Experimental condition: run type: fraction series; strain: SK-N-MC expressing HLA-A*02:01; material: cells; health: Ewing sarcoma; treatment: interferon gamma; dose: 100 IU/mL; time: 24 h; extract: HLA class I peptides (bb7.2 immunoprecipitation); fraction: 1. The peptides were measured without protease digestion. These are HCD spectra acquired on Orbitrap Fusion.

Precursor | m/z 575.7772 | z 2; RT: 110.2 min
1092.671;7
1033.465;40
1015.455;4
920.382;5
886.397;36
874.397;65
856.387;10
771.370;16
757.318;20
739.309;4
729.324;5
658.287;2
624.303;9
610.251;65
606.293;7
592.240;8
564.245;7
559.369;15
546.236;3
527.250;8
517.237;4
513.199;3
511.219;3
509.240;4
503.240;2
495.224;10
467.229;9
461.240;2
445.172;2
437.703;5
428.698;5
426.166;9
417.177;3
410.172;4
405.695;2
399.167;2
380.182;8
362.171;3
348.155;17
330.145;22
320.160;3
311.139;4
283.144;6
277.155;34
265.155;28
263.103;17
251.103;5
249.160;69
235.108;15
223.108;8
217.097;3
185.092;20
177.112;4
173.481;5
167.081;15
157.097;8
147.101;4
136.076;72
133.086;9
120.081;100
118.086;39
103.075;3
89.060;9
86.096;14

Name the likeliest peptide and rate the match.
  YIPSYFDFV (0.99)

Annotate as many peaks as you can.
y1+ at 118.086 | y2+ at 265.155 | y3+ at 380.182 | y4+ at 527.250 | y7+ at 874.397 | b2+ at 277.155 | b4+ at 461.240 | b5+ at 624.303 | b6+ at 771.370 | b7+ at 886.397 | b8+ at 1033.465 | y3-H2O+ at 362.171 | y4-H2O+ at 509.240 | y7-H2O+ at 856.387 | b5-H2O+ at 606.293 | b8-H2O+ at 1015.455 | a2+ at 249.160 | internal PS-CO at 157.097 | internal PS-H2O at 167.081 | internal PS at 185.092 | internal SY-CO at 223.108 | internal FD-CO at 235.108 | internal SY at 251.103 | internal FD at 263.103 | internal YF-CO at 283.144 | internal YF at 311.139 | internal PSY-H2O at 330.145 | internal PSY at 348.155 | internal FDF at 410.172 | internal YFD at 426.166 | internal PSYF at 495.224 | internal SYFD at 513.199 | internal PSYFD at 610.251 | internal PSYFDF at 757.318 | Imm-L/I at 86.096 | Imm-F at 120.081 | Imm-Y at 136.076

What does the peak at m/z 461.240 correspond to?
m/z 461.240 corresponds to b4+, i.e. the first 4 residues (YIPS), charge 1+.

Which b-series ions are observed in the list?
b2, b4, b5, b6, b7 and b8.